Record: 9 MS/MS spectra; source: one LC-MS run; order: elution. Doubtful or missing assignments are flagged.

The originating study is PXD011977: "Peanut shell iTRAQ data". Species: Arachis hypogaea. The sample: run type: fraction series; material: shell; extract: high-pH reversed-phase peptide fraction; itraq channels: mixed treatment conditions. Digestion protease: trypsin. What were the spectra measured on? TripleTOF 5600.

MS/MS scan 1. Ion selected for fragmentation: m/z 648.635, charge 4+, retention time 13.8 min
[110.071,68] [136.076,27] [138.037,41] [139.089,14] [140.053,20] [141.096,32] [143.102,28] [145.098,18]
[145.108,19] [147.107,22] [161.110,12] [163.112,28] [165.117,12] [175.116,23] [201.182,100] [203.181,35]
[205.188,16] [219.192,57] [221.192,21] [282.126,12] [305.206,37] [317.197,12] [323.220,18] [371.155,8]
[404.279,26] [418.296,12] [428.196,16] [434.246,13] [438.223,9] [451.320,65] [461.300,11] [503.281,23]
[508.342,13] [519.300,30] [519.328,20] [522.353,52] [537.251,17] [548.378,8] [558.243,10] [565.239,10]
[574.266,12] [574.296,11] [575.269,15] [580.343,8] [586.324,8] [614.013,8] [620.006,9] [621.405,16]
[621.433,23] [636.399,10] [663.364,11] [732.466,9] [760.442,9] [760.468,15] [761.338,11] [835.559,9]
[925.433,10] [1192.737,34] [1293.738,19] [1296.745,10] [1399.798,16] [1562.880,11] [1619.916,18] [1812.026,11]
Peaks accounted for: 451.32: y1 +K[+304.2054]; 522.35: y2 +A; 621.43: y3 +V; 835.56: y5 +TL; 1399.80: y11; 404.28: b1 +[+304.2054]-V; 519.30: b2 +D; 760.44: b4 +QL; 1192.74: b5 +K[+304.2054]; 1562.88: b9; 1619.92: b10 +G; 586.32: b11 3+ +H; 620.01: b12 3+ +T; 636.40: b6-H2O 2+; 371.16: int. PGTN[+0.9840]; 110.07: immonium H
Proposed peptide: [+304.2054]-VDQLK[+304.2054]PGTN[+0.9840]GHTLVAK[+304.2054]
Confidence in the match: 90%
Other candidates: none found
Formula: C94[13C]21H195N30[15N]3O33
Calculated monoisotopic mass: 2590.5211 Da
Share of listed intensity explained: 30%
Residues whose order the peaks leave open: Q3-L4, P6-N9

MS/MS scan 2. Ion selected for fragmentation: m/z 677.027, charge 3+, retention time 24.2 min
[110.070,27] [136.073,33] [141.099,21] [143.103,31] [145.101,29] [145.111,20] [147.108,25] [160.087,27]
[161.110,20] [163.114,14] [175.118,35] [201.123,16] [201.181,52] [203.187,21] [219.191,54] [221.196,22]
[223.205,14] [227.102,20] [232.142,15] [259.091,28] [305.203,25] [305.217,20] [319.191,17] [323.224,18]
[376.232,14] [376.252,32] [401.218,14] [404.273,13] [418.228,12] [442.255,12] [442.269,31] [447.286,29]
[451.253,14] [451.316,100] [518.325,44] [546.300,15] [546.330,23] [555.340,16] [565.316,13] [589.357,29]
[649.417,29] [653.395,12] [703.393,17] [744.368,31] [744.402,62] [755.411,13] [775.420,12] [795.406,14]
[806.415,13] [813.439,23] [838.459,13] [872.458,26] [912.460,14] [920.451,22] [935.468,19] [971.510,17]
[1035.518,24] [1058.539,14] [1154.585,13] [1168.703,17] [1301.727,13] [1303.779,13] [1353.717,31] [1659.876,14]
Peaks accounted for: 175.12: y1 +R; 1058.54: y9; 442.27: b1 +[+304.2054]-H; 401.22: b4 2+ +LMN[+0.9840]; 872.46: b5 +A; 971.51: b6 +V; 1154.59: b8-H2O; 110.07: immonium H
Proposed peptide: [+304.2054]-HLMN[+0.9840]AVNSLPELTER
Confidence in the match: 45%
Other candidates: none found

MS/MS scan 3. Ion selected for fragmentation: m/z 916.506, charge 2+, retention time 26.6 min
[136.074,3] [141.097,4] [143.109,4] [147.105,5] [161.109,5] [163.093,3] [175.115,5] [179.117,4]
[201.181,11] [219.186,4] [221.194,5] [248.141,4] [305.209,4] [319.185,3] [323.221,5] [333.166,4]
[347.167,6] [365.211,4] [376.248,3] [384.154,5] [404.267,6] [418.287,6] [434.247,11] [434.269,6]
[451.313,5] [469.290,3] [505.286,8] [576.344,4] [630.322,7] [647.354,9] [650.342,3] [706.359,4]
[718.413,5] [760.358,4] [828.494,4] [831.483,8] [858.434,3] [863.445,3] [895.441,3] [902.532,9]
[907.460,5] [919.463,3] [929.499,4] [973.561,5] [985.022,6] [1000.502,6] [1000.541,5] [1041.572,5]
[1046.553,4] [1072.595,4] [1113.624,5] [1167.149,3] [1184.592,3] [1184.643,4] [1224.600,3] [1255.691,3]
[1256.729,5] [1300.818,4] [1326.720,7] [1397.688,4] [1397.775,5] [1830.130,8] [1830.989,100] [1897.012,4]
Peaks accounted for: 630.32: y5; 858.43: y7 +VE; 1000.50: y9 +AA; 1184.64: y11 +AL; 1255.69: y12 +A; 1326.72: y13 +A; 1397.78: y14 +A; 434.25: b1 +[+304.2054]-E; 505.29: b2 +A; 647.35: b4 +AA; 718.41: b5 +A; 831.48: b6 +L; 902.53: b7 +A; 973.56: b8 +A; 1830.99: precursor; 305.21: whole tag
Proposed peptide: [+304.2054]-EAAAALAAVEAQQQR as its M+1 isotope
Confidence in the match: 99%
Other candidates: none found
Formula: C70[13C]7H131N24[15N]O26
Calculated monoisotopic mass: 1829.9902 Da
Share of listed intensity explained: 48%
Residues whose order the peaks leave open: V9-E10, A11-R15

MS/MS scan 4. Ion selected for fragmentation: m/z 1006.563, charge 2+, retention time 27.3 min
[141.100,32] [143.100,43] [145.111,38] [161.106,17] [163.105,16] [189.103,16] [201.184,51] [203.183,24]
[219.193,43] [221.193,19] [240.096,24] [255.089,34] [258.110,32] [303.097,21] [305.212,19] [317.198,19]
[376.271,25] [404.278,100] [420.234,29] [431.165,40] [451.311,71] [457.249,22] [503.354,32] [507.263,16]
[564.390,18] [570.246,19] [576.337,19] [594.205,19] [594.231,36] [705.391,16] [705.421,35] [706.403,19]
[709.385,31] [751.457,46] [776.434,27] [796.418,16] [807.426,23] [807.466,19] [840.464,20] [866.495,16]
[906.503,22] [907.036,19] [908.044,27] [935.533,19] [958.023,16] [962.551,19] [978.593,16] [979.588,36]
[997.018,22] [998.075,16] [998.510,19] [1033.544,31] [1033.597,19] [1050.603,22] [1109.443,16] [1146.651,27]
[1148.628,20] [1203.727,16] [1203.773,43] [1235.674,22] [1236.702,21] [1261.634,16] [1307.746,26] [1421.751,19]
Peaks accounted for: 451.31: y1 +K[+304.2054]; 751.46: y4 +TAQ; 866.50: y5 +D; 979.59: y6 +L; 1050.60: y7 +A; 1236.70: y8 +W; 1307.75: y9 +A; 404.28: b1 +[+304.2054]-V; 503.35: b2 +V; 705.42: b4 +SD; 776.43: b5 +A; 1033.54: b7 +WA; 1146.65: b8 +L; 962.55: y6-NH3; 1033.60: y7-NH3; 796.42: y12-NH3 2+; 305.21: whole tag
Proposed peptide: [+304.2054]-VVSDAWALDTAQK[+304.2054]
Confidence in the match: 99%
Other candidates: none found
Formula: C76[13C]14H146N22[15N]2O27
Calculated monoisotopic mass: 2011.1200 Da
Share of listed intensity explained: 33%
Residues whose order the peaks leave open: S3-D4, T10-Q12

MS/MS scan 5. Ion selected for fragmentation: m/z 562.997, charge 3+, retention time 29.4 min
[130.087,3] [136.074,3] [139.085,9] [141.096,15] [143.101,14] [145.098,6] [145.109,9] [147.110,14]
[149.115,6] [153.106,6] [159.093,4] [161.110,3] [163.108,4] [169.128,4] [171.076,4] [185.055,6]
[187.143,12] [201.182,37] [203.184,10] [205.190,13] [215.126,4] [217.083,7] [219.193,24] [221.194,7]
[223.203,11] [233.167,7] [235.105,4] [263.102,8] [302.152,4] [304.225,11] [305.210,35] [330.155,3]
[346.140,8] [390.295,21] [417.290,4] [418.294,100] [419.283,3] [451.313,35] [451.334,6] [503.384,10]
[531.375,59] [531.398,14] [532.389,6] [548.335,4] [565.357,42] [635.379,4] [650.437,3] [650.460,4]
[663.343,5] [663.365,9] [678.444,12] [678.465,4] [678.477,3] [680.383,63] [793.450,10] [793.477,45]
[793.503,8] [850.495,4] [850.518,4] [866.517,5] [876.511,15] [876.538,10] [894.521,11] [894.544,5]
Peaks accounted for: 451.31: y1 +K[+304.2054]; 565.36: y2 +N; 680.38: y3 +N[+0.9840]; 418.29: b1 +[+304.2054]-I; 531.38: b2 +L; 678.44: b3 +F; 793.48: b4 +D; 894.52: b5 +T; 548.34: y2-NH3; 876.51: b5-H2O; 390.30: a1; 503.38: a2; 866.52: a5; 235.11: int. FD-CO; 263.10: int. FD; 305.21: whole tag
Proposed peptide: [+304.2054]-ILFDTIN[+0.9840]NK[+304.2054]
Confidence in the match: 90%
Other candidates: [+304.2054]-ILFDTINNK[+304.2054] as its M+1 isotope (prob. 5%)
Formula: C63[13C]14H127N17[15N]2O22
Calculated monoisotopic mass: 1685.9813 Da
Share of listed intensity explained: 56%
Residues whose order the peaks leave open: none

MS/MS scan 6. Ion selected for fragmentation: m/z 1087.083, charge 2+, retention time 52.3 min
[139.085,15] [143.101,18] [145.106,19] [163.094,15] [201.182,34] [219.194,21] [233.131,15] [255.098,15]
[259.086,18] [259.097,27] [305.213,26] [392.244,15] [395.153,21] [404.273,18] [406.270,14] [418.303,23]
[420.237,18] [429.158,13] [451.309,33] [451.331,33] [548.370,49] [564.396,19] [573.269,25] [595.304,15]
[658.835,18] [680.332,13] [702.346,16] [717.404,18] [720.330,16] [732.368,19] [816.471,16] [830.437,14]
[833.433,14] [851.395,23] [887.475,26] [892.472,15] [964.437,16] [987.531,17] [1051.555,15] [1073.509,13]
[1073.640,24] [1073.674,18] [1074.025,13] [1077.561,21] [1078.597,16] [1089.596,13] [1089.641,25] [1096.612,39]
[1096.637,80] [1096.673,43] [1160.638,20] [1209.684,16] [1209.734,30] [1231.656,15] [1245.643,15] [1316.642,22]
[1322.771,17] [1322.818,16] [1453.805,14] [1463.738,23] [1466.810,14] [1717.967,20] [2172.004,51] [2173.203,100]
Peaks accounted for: 451.33: y1 +K[+304.2054]; 1096.64: y8; 1209.73: y9 +L; 1322.82: y10 +I; 573.27: b5; 720.33: b6 +F; 851.40: b7 +M; 1077.56: b9 +IL; 702.35: b6-H2O; 1078.60: precursor-NH3 2+; 2173.20: precursor
Proposed peptide: LAMQEFMILPVGASSFK[+304.2054]
Confidence in the match: 65%
Other candidates: none found

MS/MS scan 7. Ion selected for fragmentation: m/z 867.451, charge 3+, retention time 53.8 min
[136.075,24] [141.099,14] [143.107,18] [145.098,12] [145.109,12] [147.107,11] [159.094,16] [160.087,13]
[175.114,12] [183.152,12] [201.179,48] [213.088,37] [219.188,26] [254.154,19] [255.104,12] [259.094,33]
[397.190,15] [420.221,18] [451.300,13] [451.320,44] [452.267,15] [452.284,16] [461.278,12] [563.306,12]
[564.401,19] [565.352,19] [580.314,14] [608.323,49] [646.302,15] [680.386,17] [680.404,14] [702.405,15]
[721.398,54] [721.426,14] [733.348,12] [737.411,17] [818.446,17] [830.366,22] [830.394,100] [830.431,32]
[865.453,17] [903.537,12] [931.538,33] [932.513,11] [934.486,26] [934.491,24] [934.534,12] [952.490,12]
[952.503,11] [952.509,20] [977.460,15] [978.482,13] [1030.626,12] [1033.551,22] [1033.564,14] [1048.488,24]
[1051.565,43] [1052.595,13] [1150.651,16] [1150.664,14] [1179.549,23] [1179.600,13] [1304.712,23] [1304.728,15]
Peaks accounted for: 160.09: y3 2+ +SGR; 420.22: y4 +T; 733.35: y7 +SPE; 830.39: y8 +P; 977.46: y9 +F; 1048.49: y10 +A; 1179.55: y11 +M; 452.28: b1 +[+304.2054]-F; 680.39: b3 +LN[+0.9840]; 737.41: b4 +G; 952.50: b6 +QS; 1051.57: b7 +V; 1150.65: b8 +V; 934.49: b6-H2O; 1033.56: b7-H2O; 1304.71: b10-H2O
Proposed peptide: [+304.2054]-FLN[+0.9840]GQSVVATVMAFPSPETSGR
Confidence in the match: 99%
Other candidates: none found
Formula: C108[13C]7H182N29[15N]O36S
Calculated monoisotopic mass: 2599.3259 Da
Share of listed intensity explained: 29%
Residues whose order the peaks leave open: L2-N3, Q5-S6, A9-V11, S16-E18, S20-R22

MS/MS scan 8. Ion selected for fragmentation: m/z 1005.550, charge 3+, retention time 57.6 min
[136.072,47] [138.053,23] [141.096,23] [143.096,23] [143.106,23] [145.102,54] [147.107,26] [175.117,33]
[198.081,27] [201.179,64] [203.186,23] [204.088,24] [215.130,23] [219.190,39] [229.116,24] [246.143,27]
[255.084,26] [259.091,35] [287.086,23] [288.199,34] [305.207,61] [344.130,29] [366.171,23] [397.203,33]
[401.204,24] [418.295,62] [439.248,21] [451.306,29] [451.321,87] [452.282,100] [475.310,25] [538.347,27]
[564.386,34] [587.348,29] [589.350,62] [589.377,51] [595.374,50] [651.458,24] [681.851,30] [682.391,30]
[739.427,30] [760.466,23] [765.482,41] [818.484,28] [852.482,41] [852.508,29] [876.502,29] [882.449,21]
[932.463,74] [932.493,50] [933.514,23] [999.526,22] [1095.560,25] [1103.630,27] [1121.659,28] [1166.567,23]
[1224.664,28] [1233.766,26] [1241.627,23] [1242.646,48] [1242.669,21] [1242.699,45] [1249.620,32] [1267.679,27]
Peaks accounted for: 451.32: y1 +K[+304.2054]; 765.48: y4 +NSL; 1233.77: y8; 418.30: b1 +[+304.2054]-I; 475.31: b2 +G; 589.35: b3 +N; 932.49: b6 +PMD; 1095.56: b7 +Y; 1166.57: b8 +A; 876.50: y5-NH3; 1103.63: y7-NH3; 1249.62: b9-H2O; 999.53: precursor-NH3 3+; 344.13: int. PMD; 401.20: int. TLEG
Proposed peptide: [+304.2054]-IGNPMDYATLEGTILNIQNSLK[+304.2054] as its M+1 isotope
Confidence in the match: 45%
Other candidates: [+304.2054]-IGNPMDYATLEGTILN[+0.9840]IQNSLK[+304.2054] (prob. 20%)

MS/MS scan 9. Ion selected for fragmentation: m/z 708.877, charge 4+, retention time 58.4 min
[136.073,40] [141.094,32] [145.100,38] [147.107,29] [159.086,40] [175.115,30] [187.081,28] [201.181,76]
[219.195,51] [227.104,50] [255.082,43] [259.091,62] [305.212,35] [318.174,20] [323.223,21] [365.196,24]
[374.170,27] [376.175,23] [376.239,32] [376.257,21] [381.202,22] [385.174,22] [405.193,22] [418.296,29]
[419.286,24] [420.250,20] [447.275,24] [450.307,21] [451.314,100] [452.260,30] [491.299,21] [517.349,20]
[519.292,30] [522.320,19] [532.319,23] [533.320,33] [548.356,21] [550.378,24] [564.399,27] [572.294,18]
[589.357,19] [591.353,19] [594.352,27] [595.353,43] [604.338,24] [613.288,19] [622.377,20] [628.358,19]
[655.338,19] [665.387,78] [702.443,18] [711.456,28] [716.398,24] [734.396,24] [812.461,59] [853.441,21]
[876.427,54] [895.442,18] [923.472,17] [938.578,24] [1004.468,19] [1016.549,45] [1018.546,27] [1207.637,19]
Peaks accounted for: 451.31: y1 +K[+304.2054]; 564.40: y2 +I; 711.46: y3 +F; 655.34: y8 2+; 734.40: y10 2+ +GT; 376.26: b1 +[+304.2054]-A; 594.35: b3 +AF; 665.39: b4 +A; 812.46: b5 +F; 1016.55: b7 +FG; 419.29: a2; 374.17: int. PEF; 305.21: whole tag; 595.35: b3 isotope
Proposed peptide: [+304.2054]-AAFAFFGIFSGTEENPEFIK[+304.2054] as its M+2 isotope
Confidence in the match: 85%
Other candidates: [+304.2054]-AAFAFFGIFSGTEEN[+0.9840]PEFIK[+304.2054] as its M+1 isotope (prob. 5%)
Formula: C121[13C]14H196N28[15N]2O36
Calculated monoisotopic mass: 2829.4839 Da
Share of listed intensity explained: 28%
Residues whose order the peaks leave open: A2-F3, F6-G7, I8-S10, G11-T12, E13-E17